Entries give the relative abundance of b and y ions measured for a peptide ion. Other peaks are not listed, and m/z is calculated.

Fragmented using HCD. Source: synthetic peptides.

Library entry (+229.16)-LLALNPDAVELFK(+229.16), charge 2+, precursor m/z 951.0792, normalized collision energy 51
343.254 <999> b1
376.276 <130> y1
456.338 <719> b2
523.344 <80> y2
527.375 <440> b3
636.428 <30> y3
640.460 <90> b4
754.502 <70> b5
765.471 <20> y4
966.582 <10> b7

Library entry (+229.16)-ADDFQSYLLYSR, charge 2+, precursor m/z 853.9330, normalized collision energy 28
175.119 <180> y1
262.151 <110> y2
301.207 <110> b1
416.234 <509> b2
425.214 <100> y3
531.261 <999> b3
678.330 <160> b4
806.388 <130> b5
893.420 <120> b6
901.478 <130> y7
1056.484 <200> b7
1169.568 <210> b8
1176.605 <729> y9
1282.652 <240> b9
1291.632 <490> y10
1406.659 <230> y11

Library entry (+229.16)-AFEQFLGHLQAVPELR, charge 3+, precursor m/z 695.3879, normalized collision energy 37
175.119 <290> y1
257.653 <10> y4^2+
288.203 <719> y2
301.207 <110> b1
417.246 <20> y3
448.276 <150> b2
514.298 <549> y4
531.806 <140> y9^2+
560.317 <50> y10^2+
577.318 <340> b3
580.309 <669> b8^2+
613.367 <240> y5
616.859 <20> y11^2+
636.851 <250> b9^2+
684.404 <569> y6
690.393 <20> y12^2+
700.880 <430> b10^2+
705.377 <829> b4
736.398 <320> b11^2+
785.933 <110> b12^2+
812.462 <979> y7
852.445 <709> b5
892.478 <10> y15^2+
898.980 <20> b14^2+
925.547 <819> y8
965.529 <440> b6
1022.551 <999> b7
1062.605 <110> y9
1119.627 <300> y10
1159.610 <40> b8
1232.711 <70> y11
1379.779 <30> y12

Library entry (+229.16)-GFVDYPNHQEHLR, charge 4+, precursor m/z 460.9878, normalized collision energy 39
175.119 <280> y1
213.135 <20> y3^2+
287.192 <420> b1
288.203 <160> y2
344.177 <60> y8^3+
410.215 <320> y6^2+
425.262 <230> y3
434.260 <999> b2
467.236 <160> y7^2+
515.763 <230> y8^2+
533.328 <240> b3
554.305 <220> y4
597.294 <30> y9^2+
648.355 <789> b4
682.363 <290> y5
811.419 <20> b5
819.422 <150> y6
933.465 <70> y7
1030.518 <30> y8

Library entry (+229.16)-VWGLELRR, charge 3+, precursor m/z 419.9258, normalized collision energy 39
166.114 <30> y2^2+
175.119 <849> y1
222.656 <999> y3^2+
287.177 <40> y4^2+
329.239 <470> b1
331.220 <30> y2
343.719 <50> y5^2+
372.230 <90> y6^2+
444.304 <70> y3
465.269 <330> y7^2+
515.318 <200> b2
542.329 <40> b7^2+
572.339 <599> b3
573.347 <190> y4
685.423 <110> b4
686.431 <50> y5
743.452 <40> y6
814.466 <70> b5
929.532 <30> y7

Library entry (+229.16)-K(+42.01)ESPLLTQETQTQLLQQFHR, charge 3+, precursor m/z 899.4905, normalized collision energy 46
175.119 <440> y1
265.163 <30> b2^2+
308.679 <150> b3^2+
312.178 <160> y2
357.205 <40> b4^2+
400.276 <659> b1
459.246 <120> y3
470.289 <20> b6^2+
529.318 <689> b2
587.305 <100> y4
616.350 <999> b3
713.403 <110> b4
715.363 <130> y5
826.487 <839> b5
828.448 <160> y6
939.571 <190> b6
941.532 <70> y7
1040.619 <50> b7
1069.590 <50> y8
1170.638 <60> y9
1298.696 <40> y10

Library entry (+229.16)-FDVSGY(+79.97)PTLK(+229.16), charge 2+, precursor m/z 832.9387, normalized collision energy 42
376.276 <480> y1
377.239 <180> b1
489.360 <170> y2
492.266 <999> b2
590.407 <40> y3
591.334 <200> b3
678.366 <150> b4
687.460 <440> y4
735.387 <260> b5
930.490 <20> y5
978.417 <140> b6
987.511 <40> y6
1074.543 <40> y7
1173.612 <30> y8
1288.639 <10> y9

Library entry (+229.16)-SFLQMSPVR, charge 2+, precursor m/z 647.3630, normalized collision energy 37
175.119 <999> y1
317.202 <210> b1
371.240 <120> y3
458.272 <80> y4
464.271 <290> b2
577.355 <360> b3
589.313 <80> y5
705.413 <679> b4
717.371 <160> y6
830.455 <150> y7
836.454 <270> b5
923.486 <420> b6
977.524 <230> y8
1119.607 <220> b8

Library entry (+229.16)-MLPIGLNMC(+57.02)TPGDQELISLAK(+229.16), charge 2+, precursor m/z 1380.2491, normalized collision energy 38
361.211 <969> b1
376.276 <460> y1
447.313 <380> y2
474.295 <999> b2
560.397 <150> y3
571.348 <140> b3
647.429 <569> y4
684.432 <250> b4
741.453 <270> b5
760.513 <190> y5
854.537 <170> b6
873.597 <130> y6
968.580 <190> b7
1002.640 <50> y7
1099.620 <110> b8
1130.698 <140> y8
1245.725 <30> y9
1259.651 <70> b9
1302.747 <30> y10
1360.699 <90> b10
1399.799 <240> y11
1500.847 <30> y12
1629.800 <30> b13

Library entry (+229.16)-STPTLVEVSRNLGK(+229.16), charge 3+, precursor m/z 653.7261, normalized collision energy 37
317.202 <454> b1
376.276 <999> y1
418.250 <545> b2
433.297 <726> y2
452.282 <91> y6^2+
501.816 <818> y7^2+
546.381 <363> y3
616.350 <454> b4
650.377 <272> b10^2+
660.424 <454> y4
672.414 <91> y10^2+
722.938 <91> y11^2+
729.434 <636> b5
771.464 <908> y12^2+
821.988 <363> y13^2+
828.503 <272> b6
957.545 <454> b7

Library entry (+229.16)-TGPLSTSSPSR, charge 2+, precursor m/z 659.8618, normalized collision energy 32
175.119 <601> y1
262.151 <20> y2
331.218 <816> b1
359.204 <255> y3
388.239 <500> b2
446.236 <92> y4
533.268 <122> y5
598.376 <326> b4
634.315 <153> y6
685.408 <275> b5
721.348 <224> y7
786.456 <204> b6
834.432 <51> y8
873.488 <347> b7
931.484 <479> y9
960.520 <887> b8
988.506 <999> y10
1144.605 <347> b10

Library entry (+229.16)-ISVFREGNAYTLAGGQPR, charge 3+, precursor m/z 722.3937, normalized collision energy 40
175.119 <863> y1
272.172 <559> y2
343.254 <677> b1
416.766 <152> b5^2+
430.286 <474> b2
457.252 <152> y4
481.287 <186> b6^2+
514.273 <643> y5
529.355 <745> b3
566.819 <254> b8^2+
585.310 <999> y6
602.338 <474> b9^2+
676.423 <423> b4
683.869 <457> b10^2+
698.394 <745> y7
734.393 <779> b11^2+
745.379 <68> y14^2+
790.935 <474> b12^2+
799.442 <999> y8
818.913 <68> y15^2+
826.454 <322> b13^2+
854.965 <372> b14^2+
868.447 <169> y16^2+
883.475 <305> b15^2+
911.963 <474> y17^2+
947.505 <186> b16^2+
962.505 <643> y9
996.031 <288> b17^2+
1033.542 <305> y10
1132.631 <68> b8
1147.585 <102> y11
1204.607 <440> y12
1333.650 <356> y13
1467.779 <102> b11

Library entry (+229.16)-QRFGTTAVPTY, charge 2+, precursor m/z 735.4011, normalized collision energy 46
182.081 <529> y1
283.129 <999> y2
358.229 <440> b1
380.182 <220> y3
410.237 <110> b5^2+
460.761 <599> b6^2+
496.280 <290> b7^2+
514.330 <280> b2
661.398 <70> b3
718.420 <60> b4
819.467 <130> b5
920.515 <729> b6
991.552 <500> b7